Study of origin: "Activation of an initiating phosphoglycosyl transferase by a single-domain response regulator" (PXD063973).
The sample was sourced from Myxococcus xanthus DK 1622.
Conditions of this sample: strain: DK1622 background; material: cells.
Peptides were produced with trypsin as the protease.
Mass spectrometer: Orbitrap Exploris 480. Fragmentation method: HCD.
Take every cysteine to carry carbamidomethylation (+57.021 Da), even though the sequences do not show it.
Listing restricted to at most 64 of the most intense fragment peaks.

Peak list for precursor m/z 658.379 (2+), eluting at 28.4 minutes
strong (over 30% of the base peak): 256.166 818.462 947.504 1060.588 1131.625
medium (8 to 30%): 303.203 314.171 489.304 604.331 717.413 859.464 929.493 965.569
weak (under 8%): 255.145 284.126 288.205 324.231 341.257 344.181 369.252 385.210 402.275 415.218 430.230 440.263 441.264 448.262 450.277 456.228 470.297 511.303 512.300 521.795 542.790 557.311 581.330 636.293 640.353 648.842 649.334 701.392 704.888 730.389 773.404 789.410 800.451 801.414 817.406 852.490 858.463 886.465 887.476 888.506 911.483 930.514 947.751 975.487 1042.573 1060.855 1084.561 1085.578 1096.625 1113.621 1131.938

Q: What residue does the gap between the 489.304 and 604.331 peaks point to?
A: Observed difference: 115.027. Matching residue: aspartate (D). Residue mass: 115.027.

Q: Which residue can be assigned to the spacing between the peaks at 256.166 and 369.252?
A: They sit 113.086 apart, and that matches leucine or isoleucine (L/I) (residue mass 113.084).

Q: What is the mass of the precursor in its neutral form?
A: It comes to 1314.743 Da, via (m/z − 1.00728) × 2.

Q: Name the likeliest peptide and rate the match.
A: {"AIALETLDSVGVK": "very strong, 99%"}

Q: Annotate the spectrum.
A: y(9) at 947.504, y(11) at 1131.625, b(3) at 256.166, y(8) at 818.462, y(10) at 1060.588, y(7) at 717.413, y(6) at 604.331, y(9)-H2O at 929.493, y(5) at 489.304, y(3) at 303.203, internal ALE at 314.171, a(4) at 341.257, y(11)-H2O at 1113.621, b(4) at 369.252, y(11)-H2O^2 at 557.311, y(10)-H2O^2 at 521.795, y(8)-H2O at 800.451, y(4) at 402.275, y(10)-H2O at 1042.573, b(6)-H2O at 581.330, internal ALET at 415.218, internal LET at 344.181

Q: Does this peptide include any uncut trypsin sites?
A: None present.